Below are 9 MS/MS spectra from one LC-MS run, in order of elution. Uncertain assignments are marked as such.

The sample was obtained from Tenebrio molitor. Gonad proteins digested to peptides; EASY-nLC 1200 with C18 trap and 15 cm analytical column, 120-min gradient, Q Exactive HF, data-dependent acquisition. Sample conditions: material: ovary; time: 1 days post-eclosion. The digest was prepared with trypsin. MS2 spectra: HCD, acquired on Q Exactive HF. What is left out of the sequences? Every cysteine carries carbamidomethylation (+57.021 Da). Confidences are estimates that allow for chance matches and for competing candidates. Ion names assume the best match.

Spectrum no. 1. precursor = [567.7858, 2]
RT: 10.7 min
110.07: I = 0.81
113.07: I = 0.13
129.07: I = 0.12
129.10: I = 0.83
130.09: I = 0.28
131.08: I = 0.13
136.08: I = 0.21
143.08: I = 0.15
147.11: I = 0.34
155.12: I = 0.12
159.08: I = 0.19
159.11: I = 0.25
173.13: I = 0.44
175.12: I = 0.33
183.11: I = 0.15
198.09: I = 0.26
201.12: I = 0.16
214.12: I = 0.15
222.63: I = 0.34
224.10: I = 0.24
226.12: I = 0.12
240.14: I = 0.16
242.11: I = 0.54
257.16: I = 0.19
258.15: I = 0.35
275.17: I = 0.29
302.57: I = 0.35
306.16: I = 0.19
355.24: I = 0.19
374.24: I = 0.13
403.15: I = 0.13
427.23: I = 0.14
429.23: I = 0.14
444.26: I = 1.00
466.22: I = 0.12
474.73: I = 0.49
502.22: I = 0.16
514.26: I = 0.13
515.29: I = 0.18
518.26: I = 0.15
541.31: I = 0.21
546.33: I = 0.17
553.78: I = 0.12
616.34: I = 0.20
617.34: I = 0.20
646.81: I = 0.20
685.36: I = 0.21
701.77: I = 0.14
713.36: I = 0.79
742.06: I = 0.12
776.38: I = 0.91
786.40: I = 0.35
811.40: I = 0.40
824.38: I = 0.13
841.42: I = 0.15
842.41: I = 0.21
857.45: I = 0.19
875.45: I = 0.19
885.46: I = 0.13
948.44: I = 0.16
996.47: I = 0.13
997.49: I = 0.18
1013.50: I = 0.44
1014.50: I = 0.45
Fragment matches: 129.10: y1-H2O | 130.09: y1-NH3 | 131.08: a2 | 147.11: y1 | 159.08: b2 | 242.11: b3-H2O | 257.16: y2-H2O | 258.15: y2-NH3 | 275.17: y2 | 374.24: y3 | 546.33: y5 | 776.38: y7 | 875.45: y8
Putative peptide: ASTVDDTAVQK
Estimated probability: 0.98
Lower-ranked matches: none close
Modified residues: none | Bonds covered: 7 of 10 | Observed mass: 1133.557 Da | Order not shown by the fragments: A1-S2, T7-A8

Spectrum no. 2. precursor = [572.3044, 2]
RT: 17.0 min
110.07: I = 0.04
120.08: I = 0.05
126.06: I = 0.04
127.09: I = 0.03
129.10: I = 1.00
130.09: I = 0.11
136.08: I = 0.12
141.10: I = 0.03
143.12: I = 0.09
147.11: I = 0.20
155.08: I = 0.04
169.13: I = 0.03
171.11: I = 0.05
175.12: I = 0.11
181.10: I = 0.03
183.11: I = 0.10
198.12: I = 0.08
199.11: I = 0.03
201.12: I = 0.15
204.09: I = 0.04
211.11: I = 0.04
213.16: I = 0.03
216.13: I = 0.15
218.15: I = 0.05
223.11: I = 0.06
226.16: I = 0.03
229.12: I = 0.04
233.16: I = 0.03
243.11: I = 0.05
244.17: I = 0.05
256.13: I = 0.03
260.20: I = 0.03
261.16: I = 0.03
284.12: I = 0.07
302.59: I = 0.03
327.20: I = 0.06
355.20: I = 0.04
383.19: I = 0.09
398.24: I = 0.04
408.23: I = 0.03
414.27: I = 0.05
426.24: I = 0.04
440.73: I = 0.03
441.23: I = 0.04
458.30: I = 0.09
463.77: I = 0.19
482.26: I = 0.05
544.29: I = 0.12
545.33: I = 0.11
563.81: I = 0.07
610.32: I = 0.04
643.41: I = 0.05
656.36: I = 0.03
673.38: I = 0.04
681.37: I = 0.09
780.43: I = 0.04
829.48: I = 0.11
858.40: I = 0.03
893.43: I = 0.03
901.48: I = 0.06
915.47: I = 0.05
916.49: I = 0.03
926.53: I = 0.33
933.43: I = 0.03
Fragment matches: 129.10: y1-H2O | 130.09: y1-NH3 | 147.11: y1 | 201.12: a2 | 211.11: b2-H2O | 229.12: b2 | 260.20: y2 | 458.30: y4 | 545.33: y5 | 656.36: y6-NH3 | 673.38: y6 | 915.47: y8
Putative peptide: EVNQQSPTLK
Estimated probability: 0.90
Lower-ranked matches: none close
Modified residues: none | Bonds covered: 6 of 9 | Observed mass: 1142.594 Da | Order not shown by the fragments: E1-V2, N3-Q4, P7-T8

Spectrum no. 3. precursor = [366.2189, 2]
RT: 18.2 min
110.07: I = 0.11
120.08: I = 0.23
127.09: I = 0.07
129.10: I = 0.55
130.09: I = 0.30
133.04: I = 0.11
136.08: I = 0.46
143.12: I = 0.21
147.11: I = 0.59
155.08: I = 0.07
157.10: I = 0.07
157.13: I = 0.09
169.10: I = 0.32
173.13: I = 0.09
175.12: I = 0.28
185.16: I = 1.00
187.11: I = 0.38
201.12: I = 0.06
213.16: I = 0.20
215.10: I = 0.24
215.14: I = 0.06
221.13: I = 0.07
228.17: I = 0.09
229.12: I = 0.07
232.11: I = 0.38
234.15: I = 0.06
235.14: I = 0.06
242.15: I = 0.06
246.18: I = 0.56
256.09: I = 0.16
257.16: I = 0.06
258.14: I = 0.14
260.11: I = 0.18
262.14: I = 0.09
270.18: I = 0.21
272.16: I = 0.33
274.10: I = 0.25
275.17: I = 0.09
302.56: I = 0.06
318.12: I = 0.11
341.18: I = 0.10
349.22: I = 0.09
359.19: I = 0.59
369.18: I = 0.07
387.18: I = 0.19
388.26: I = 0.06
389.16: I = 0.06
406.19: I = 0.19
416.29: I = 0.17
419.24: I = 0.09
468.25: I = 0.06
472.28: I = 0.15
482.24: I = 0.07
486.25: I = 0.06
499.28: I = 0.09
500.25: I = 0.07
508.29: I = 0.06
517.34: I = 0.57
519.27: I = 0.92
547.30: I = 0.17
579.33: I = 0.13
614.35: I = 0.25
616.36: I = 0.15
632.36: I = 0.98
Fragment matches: 129.10: y1-H2O | 130.09: y1-NH3 | 147.11: y1 | 187.11: a2 | 215.10: b2 | 228.17: y2-H2O | 246.18: y2 | 256.09: internal DTG-H2O | 270.18: internal GIV | 272.16: internal TGI | 274.10: internal DTG | 416.29: y4 | 468.25: b5-H2O | 486.25: b5 | 517.34: y5 | 614.35: y6-H2O | 632.36: y6
Putative peptide: VDTGIVK
Estimated probability: 0.80
Lower-ranked matches: none close
Observed mass: 730.423 Da

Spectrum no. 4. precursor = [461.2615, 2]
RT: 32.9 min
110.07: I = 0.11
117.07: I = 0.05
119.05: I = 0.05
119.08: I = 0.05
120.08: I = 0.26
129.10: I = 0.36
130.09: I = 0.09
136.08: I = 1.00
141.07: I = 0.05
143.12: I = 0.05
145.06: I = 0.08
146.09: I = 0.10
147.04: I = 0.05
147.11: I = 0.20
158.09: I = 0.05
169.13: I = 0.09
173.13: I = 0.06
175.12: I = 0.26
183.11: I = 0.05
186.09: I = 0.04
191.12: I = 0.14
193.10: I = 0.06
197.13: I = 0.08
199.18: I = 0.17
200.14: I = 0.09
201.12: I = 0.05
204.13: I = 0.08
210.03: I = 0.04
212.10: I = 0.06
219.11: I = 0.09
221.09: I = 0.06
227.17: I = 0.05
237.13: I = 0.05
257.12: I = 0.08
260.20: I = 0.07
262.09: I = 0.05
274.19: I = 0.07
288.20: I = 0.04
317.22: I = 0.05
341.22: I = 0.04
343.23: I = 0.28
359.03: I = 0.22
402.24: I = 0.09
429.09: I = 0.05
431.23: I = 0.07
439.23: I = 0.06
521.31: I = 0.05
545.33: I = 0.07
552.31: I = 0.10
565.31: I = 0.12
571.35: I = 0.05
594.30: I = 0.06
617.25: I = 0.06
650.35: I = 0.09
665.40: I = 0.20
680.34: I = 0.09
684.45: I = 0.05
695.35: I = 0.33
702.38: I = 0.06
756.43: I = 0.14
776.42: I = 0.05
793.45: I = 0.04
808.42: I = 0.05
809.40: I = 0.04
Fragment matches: -
Putative peptide: none found
Observed mass: 920.508 Da

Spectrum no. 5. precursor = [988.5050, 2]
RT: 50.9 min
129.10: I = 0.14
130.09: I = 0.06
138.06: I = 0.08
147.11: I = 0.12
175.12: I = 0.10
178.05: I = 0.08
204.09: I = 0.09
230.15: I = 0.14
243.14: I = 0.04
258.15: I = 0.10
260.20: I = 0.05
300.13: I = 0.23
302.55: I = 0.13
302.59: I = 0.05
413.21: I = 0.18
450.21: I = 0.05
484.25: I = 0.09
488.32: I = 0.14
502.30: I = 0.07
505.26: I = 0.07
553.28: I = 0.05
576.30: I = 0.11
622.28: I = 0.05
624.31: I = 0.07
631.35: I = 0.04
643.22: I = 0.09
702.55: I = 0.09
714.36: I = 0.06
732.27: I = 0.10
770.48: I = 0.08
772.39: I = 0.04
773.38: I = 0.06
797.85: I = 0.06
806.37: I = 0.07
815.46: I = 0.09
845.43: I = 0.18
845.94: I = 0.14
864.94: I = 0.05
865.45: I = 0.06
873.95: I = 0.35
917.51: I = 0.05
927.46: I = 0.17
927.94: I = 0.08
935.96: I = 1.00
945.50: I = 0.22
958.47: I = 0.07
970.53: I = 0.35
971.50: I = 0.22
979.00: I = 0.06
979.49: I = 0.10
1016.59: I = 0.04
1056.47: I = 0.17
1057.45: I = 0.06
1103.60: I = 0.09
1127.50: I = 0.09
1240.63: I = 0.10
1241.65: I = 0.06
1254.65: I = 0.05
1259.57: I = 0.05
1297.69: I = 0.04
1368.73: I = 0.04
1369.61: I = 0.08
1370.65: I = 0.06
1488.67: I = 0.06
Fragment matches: -
Putative peptide: no peptide assigned
Observed mass: 1974.995 Da

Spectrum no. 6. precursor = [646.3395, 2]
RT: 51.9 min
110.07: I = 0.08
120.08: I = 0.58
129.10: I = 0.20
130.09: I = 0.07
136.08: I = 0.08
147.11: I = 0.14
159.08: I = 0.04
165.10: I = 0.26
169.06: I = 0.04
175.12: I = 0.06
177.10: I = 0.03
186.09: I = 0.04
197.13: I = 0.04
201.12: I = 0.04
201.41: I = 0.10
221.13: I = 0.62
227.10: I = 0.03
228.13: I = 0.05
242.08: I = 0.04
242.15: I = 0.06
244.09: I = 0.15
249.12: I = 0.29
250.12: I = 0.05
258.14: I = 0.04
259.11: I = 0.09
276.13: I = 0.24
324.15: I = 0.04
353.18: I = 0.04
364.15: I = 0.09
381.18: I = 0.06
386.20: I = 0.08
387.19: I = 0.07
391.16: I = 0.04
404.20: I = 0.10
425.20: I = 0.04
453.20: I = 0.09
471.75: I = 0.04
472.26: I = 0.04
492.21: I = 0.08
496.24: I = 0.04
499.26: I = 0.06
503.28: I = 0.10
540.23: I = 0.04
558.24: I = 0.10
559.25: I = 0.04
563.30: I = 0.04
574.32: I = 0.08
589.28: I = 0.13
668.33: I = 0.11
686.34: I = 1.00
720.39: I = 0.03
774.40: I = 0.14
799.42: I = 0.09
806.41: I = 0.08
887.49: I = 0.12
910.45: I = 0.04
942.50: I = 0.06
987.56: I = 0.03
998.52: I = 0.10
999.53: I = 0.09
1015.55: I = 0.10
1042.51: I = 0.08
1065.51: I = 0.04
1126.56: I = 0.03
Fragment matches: -
Putative peptide: no confident match
Observed mass: 1290.664 Da
Seems to contain ions of: TFDQLPPEESK, charge 2, m/z 645.81; its peaks: 147.11: y1 | 249.12: b2 | 364.15: b3 | 492.21: b4 | 686.34: y6 | 799.42: y7 | 1042.51: y9

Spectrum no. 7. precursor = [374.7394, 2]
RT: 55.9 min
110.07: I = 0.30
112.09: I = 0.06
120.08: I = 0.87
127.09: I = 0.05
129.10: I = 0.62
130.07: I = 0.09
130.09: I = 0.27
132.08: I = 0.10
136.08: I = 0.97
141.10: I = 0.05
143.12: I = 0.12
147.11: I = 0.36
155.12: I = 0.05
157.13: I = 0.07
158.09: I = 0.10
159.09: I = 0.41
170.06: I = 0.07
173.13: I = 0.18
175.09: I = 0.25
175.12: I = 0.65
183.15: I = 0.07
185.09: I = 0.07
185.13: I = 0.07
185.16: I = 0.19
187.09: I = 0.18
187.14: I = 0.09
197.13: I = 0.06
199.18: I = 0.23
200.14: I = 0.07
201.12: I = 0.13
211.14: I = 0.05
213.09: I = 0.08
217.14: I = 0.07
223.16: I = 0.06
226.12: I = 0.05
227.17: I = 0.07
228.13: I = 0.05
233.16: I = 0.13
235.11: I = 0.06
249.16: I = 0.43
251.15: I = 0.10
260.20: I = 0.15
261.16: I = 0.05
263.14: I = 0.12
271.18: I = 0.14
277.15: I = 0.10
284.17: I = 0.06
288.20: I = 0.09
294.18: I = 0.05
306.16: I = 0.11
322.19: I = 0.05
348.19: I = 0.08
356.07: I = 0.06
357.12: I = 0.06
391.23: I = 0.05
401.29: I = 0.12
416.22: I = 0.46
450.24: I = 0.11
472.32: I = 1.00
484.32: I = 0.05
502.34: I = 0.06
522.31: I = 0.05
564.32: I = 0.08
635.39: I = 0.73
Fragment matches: -
Putative peptide: unknown
Observed mass: 747.464 Da

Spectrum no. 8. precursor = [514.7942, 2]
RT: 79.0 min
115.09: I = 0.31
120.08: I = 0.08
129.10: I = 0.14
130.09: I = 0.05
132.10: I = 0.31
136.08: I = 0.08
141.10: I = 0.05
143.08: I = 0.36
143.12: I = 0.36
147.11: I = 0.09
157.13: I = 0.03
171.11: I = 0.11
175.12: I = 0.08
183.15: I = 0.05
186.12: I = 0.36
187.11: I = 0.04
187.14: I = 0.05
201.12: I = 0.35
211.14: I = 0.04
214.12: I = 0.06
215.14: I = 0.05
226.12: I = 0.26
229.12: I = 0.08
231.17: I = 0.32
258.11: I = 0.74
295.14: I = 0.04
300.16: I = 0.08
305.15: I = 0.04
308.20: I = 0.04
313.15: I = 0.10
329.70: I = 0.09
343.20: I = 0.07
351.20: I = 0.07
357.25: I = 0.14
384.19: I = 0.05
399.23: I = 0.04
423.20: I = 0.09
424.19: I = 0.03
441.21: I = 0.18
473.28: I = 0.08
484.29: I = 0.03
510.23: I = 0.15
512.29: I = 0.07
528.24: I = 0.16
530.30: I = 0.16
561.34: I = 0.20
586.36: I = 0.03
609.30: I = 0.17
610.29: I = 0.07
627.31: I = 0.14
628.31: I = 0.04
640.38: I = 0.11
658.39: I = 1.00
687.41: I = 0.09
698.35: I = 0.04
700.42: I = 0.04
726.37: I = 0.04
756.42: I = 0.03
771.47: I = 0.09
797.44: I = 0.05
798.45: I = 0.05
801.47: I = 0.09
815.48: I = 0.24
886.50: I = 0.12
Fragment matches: 115.09: a2 | 120.08: Imm-F | 129.10: y1-H2O | 130.09: y1-NH3 | 143.08: b2 | 147.11: y1 | 258.11: b3 | 308.20: internal LPP | 329.70: y6^2 | 351.20: y3 | 512.29: internal PPLGF | 561.34: y5 | 658.39: y6 | 771.47: y7 | 886.50: y8
Putative peptide: AADLPPLGFK
Estimated probability: 0.90
Lower-ranked matches: none close
Modified residues: none | Bonds covered: 6 of 9 | Observed mass: 1027.574 Da | Order not shown by the fragments: P6-L7, G8-F9

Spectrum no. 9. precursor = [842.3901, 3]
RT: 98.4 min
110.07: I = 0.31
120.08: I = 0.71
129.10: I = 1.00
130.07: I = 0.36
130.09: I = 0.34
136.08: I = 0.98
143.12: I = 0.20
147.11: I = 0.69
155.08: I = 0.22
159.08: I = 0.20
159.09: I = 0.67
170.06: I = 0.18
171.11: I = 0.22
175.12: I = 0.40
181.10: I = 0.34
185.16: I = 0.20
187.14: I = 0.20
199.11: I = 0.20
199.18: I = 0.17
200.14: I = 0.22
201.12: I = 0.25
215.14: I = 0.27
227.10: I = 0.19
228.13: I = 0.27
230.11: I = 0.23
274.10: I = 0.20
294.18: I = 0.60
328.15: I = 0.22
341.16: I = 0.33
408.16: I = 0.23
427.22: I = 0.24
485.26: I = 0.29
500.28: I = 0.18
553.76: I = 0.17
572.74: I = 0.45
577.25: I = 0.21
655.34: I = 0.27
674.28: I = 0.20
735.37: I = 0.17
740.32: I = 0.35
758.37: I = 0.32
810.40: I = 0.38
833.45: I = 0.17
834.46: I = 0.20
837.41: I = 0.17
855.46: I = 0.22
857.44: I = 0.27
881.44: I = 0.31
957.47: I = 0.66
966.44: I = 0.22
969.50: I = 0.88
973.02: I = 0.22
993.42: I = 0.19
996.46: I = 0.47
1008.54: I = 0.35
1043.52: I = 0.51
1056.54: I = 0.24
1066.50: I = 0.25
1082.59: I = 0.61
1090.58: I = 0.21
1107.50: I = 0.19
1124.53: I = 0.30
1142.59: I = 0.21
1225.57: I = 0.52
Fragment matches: -
Putative peptide: not identified
Observed mass: 2524.148 Da